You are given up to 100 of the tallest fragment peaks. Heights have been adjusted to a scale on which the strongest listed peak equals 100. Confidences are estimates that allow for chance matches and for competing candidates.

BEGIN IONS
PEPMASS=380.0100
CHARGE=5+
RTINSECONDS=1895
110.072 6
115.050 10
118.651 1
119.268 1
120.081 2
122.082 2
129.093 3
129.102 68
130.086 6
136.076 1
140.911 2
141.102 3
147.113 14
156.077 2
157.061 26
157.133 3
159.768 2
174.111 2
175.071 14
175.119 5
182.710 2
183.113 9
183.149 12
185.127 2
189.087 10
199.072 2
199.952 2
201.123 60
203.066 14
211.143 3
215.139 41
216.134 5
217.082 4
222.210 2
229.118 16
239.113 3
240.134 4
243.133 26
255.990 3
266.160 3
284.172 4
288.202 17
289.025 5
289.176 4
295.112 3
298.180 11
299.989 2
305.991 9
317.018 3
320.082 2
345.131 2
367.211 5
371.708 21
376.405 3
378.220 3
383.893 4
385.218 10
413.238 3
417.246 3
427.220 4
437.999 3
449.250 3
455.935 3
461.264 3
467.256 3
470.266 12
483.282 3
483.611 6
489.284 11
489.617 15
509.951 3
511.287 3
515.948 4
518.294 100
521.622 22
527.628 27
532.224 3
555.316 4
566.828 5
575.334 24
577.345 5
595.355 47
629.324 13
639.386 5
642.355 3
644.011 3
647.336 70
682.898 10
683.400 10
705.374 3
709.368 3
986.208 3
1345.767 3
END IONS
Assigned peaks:
ion	m/z
y1	147.11
y2	284.17
y3	385.22
y5	595.36
y5²⁺	298.18
y8²⁺	470.27
y10²⁺	575.33
y10³⁺	383.89
y11²⁺	639.39
y12²⁺	682.90
y13³⁺	489.28
y14³⁺	527.63
b2	203.07
b5	532.22
y1-H2O	129.10
y1-NH3	130.09
y2-H2O	266.16
y3-H2O	367.21
y5-H2O	577.35
y5-H2O²⁺	289.18
y8-H2O²⁺	461.26
y9-NH3²⁺	518.29
a2	175.07
prec-H2O⁵⁺	376.41
int. PLSE	427.22
int. PITH	449.25
int. PLSEK	555.32
H immonium	110.07
y13³⁺+i	489.62
y12²⁺+i	683.40
Top candidate: SDLDTSKPLSEKPITHK
Estimated confidence: very likely
Monoisotopic mass: 1895.0000 Da | Matched intensity: 47% | Backbone bonds with an ion: 11 of 16 | Protein match: Solute carrier family 12 member 2 (SLC12A2, P55011) | Organism: Homo sapiens | Measured neutral mass: 1895.014 Da

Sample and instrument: Sample species: Homo sapiens. The enzyme used for digestion was trypsin. For these spectra the fragmentation method was HCD.